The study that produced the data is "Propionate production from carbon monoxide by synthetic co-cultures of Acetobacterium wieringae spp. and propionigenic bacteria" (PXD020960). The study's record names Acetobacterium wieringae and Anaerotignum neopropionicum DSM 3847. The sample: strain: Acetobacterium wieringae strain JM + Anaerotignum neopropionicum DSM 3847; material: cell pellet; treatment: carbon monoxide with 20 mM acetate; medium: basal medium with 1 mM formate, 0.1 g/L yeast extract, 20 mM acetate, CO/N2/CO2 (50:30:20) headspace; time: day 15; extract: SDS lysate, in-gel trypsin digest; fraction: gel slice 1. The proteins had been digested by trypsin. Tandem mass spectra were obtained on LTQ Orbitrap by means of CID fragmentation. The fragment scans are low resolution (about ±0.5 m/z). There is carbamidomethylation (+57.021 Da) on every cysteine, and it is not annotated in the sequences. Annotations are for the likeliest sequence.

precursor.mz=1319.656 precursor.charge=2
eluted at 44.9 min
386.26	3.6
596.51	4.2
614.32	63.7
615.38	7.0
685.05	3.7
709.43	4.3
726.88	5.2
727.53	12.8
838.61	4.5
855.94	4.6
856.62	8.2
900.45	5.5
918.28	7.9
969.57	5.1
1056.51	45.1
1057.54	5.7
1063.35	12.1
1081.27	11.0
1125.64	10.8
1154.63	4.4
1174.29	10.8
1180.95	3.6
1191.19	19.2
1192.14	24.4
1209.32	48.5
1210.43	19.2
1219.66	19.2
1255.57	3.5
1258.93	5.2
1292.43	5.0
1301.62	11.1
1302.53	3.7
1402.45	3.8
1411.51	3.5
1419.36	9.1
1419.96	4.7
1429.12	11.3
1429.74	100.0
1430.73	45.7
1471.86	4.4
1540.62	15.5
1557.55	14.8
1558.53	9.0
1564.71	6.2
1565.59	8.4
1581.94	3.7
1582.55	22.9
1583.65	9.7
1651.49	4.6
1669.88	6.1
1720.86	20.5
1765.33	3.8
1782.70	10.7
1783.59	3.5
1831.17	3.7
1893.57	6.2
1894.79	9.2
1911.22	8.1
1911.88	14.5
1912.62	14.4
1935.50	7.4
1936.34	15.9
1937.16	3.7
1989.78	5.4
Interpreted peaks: y3-18 386.26; y5 614.32; y5 M+1 615.38; b6-18 685.05; y6-18 709.43; y6 727.53; y7-18 838.61; y7 856.62; b8-18 900.45; b8 918.28; y8 969.57; y9 1056.51; y9 M+1 1057.54; b9-18 1063.35; b9 1081.27; y19^2+ 1125.64; y20-18^2+ 1174.29; b10-18 1191.19; b10 1209.32; b10 M+1 1210.43; y10 1219.66; b12-17 1402.45; b12 1419.36; y12 1429.74; y12 M+1 1430.73; y13 1557.55; y13 M+1 1558.53; b13-18 1564.71; b13-17 1565.59; b13 1582.55; b13 M+1 1583.65; b14-18 1651.49; b14 1669.88; y14 1720.86; b15 1782.70; b15 M+1 1783.59; b16-17 1894.79; b16 1911.88
Assignment: LCDQGESQYQPLYSLELPIEQK
Confidence: probable, 90%
Alternatives: none close
Calculated monoisotopic mass: 2637.2632 Da; Matched intensity: 77%; Protein match: Formate--tetrahydrofolate ligase (fhs_3, A0A1F2PFH9); Protein's organism: Acetobacterium wieringae; Observed mass: 2637.297 Da